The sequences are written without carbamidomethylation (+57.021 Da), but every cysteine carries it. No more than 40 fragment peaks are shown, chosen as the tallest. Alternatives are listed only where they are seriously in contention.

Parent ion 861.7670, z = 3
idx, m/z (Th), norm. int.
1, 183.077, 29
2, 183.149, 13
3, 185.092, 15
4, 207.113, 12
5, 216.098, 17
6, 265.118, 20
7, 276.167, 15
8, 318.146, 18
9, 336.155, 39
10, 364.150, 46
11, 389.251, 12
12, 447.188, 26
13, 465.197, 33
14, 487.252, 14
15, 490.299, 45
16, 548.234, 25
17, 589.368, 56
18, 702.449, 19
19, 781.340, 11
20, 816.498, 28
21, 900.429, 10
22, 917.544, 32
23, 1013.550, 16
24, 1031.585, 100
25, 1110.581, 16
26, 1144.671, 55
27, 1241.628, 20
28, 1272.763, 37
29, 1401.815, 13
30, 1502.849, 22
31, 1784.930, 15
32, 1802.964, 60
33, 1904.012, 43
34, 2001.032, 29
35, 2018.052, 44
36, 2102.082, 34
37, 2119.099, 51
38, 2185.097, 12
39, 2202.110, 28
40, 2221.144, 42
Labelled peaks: y2 +TR 276.167; y3 +L 389.251; y4 +T 490.299; y5 +V 589.368; y6 +I 702.449; y7 +N 816.498; y8 +T 917.544; y9 +N 1031.585; y10 +I 1144.671; y11 +K 1272.763; y12 +E 1401.815; y13 +T 1502.849; y17 1802.964; y18 +T 1904.012; y19 +N 2018.052; y20 +T 2119.099; y21(2+) +T 1110.581; b3 +(ac)-SAY 364.150; b4 +T 465.197; b7 +TNT 781.340; y19-NH3 2001.032; y20-NH3 2102.082; b2-H2O 183.077; b4-H2O 447.188; b5-H2O 548.234; a3 336.155; TN internal 216.098; YT internal 265.118
Peptide matches:
* (ac)-SAYTTNTGGGETEKINTNIVTLTR - 99%
Mods: acetylation on the N-terminus
Formula: C108H179N31O42
Calculated mass: 2582.2824 Da
Species: Verticillium dahliae
Precursor neutral mass: 2582.279 Da
Order not fixed by the main ion series: S1-Y3, G8-E11, T23-R24

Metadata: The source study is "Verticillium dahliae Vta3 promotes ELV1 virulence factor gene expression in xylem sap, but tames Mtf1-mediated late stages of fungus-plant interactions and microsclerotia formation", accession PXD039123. Sampled organism(s): Verticillium dahliae JR2. Sample details: strain: JR2; material: mycelium; medium: potato dextrose medium; time: 5 days growth; extract: GFP-Trap pull-down eluate. Peptides were produced with trypsin as the protease. The experiment used Q Exactive HF as its mass spectrometer. Note that fragments of known charge are reported as if singly charged.